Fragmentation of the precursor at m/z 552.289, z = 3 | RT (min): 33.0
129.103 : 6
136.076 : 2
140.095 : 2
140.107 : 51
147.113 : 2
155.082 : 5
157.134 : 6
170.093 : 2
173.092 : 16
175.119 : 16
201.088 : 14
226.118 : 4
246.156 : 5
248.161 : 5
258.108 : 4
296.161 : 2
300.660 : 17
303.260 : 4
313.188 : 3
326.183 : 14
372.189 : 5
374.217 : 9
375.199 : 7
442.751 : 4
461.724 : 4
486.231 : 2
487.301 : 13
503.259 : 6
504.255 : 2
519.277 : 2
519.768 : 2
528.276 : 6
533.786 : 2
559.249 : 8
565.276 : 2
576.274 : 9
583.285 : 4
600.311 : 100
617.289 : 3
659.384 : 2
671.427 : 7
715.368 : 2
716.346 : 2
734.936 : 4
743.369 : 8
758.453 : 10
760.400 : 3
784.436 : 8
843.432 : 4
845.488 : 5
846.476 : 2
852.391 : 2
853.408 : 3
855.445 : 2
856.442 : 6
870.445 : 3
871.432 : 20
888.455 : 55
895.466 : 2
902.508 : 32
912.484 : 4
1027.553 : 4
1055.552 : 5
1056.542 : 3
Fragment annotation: y1 +R at 175.119; y3 +AE at 375.199; y4 +Q at 503.259; y5 +P at 600.311; y5^2 at 300.660; y6 +K(+56.03) at 784.436; y7 +Q at 912.484; b5 at 559.249; b6 +K(+56.03) at 743.369; b6^2 at 372.189; b7 +Q at 871.432; b8 +K(+56.03) at 1055.552; b8^2 at 528.276; y4-NH3 at 486.231; y5-NH3 at 583.285; y7-NH3 at 895.466; b8-H2O^2 at 519.277; b8-NH3^2 at 519.768; a7 at 843.432; a8 at 1027.553
Likeliest peptide: GSREEK(+56.03)QK(+56.03)PQAER 0.90
PTMs: propionylation on K6 and propionylation on K8
Share of listed intensity explained: 40%
Backbone bonds with an ion: 7 of 12
From protein: Elongation factor 1-gamma (EEF1G, P26641)
Organism: Homo sapiens
Measured neutral mass: 1653.845 Da

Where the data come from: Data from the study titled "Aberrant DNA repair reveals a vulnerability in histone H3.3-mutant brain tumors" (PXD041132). organism=Homo sapiens. Protease for the digest: trypsin. Acquired on Q Exactive HF with HCD.